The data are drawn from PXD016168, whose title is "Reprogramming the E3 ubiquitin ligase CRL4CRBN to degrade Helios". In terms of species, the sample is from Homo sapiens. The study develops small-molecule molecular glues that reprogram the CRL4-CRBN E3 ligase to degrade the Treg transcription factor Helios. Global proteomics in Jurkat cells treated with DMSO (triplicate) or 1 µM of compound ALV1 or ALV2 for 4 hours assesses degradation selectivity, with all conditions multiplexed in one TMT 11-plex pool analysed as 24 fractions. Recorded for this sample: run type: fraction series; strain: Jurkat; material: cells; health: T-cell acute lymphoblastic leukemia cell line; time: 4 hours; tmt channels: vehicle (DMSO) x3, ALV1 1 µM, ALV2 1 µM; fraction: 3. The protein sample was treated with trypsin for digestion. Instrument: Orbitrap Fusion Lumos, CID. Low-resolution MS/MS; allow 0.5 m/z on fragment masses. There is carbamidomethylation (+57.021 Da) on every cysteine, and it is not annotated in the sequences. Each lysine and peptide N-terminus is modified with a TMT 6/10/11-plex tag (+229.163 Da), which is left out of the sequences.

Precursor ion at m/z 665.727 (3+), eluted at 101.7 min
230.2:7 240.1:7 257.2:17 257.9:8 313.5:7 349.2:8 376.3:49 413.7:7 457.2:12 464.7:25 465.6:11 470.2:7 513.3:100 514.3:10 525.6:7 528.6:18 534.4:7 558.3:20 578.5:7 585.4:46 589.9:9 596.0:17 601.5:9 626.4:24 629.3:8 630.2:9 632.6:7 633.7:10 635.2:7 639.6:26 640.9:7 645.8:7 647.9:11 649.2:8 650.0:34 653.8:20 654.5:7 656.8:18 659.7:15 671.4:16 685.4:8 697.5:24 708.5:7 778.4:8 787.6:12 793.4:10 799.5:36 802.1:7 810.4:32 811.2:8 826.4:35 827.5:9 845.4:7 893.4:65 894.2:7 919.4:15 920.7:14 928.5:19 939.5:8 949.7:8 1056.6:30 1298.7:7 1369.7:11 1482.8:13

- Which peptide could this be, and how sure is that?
  NITLQEQIEAIHK
Certainty: 0.99
Also possible: none found

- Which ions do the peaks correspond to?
  y2^2 257.2, y4^2 349.2, y1 376.3, y5^2 413.7, b2 457.2, b6^2 464.7, y6^2 470.2, y2 513.3, y2 iso1 514.3, b7^2 528.6, y7^2 534.4, b3 558.3, b8^2 585.4, y8-18^2 589.9, y3 626.4, b9-18^2 640.9, b9^2 650.0, parent-18^3 659.7, b4 671.4, b10^2 685.4, y4 697.5, b5 799.5, b12^2 810.4, y5 or y12^2 826.4, b6 928.5, y6 939.5, b7 1056.6, b9 1298.7, b10 1369.7, b11 1482.8

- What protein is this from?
  Splicing factor 3A subunit 1 (SF3A1, Q15459), residues 519 to 531.

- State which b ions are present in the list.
  b2, b3, b4, b5, b6, b7, b8, b9, b10, b11 and b12.

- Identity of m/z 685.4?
  m/z: 685.4 | Ion: b10^2 | Description: the first 10 residues (NITLQEQIEA), charge 2+

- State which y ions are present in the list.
  y1, y2, y3, y4, y5, y6 and y7.